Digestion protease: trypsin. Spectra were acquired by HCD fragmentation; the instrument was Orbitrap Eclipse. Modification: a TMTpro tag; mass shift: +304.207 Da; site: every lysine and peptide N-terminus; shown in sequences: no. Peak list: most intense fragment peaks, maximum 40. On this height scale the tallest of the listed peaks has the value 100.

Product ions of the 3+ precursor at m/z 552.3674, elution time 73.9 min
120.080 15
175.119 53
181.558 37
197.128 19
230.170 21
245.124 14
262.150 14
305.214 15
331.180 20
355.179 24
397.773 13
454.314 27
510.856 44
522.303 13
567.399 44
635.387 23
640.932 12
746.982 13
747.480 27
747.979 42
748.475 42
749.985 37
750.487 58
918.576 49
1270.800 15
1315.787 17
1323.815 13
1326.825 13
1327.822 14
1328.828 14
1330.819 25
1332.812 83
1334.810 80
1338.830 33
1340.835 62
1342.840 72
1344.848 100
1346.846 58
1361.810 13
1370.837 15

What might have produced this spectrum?
KGIILFISR
Posterior probability: 99%

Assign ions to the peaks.
175.119,y1
262.150,y2
522.303,y4
635.387,y5
748.475,y6
918.576,y8
397.773,b2^2
454.314,b3^2
510.856,b4^2
567.399,b5^2
640.932,b6^2
245.124,y2-NH3
120.080,F immonium
305.214,tag ion

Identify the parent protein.
Small ribosomal subunit protein uS2m (MRPS2, Q9Y399), residues 139 to 147.

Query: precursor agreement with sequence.
The m/z should be 552.3670 in theory, so the error is +0.8 ppm.

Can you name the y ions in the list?
y1, y2, y4, y5, y6 and y8.

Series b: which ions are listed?
b2, b3, b4, b5 and b6.